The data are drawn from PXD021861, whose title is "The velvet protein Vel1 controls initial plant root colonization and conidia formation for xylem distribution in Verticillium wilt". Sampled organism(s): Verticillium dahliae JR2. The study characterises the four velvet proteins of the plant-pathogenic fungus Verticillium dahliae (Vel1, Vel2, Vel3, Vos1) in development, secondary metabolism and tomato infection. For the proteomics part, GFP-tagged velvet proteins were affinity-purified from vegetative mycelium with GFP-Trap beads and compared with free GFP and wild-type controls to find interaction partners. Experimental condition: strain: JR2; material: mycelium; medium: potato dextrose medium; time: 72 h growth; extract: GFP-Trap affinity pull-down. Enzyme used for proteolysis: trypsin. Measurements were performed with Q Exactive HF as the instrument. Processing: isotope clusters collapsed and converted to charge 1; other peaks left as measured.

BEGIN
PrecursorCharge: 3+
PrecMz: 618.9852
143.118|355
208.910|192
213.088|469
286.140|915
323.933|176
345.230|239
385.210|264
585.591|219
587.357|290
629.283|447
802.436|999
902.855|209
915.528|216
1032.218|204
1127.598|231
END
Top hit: [Carbamidomethyl]-IDVDEVPDLSQELGIR (likely, 70%)
Neutral mass: 1853.934 Da
Labelled peaks:
345.230 → y3
587.357 → y5
802.436 → y7
915.528 → y8
1127.598 → y10
286.140 → b2
385.210 → b3
629.283 → b5
143.118 → a1
213.088 → internal PD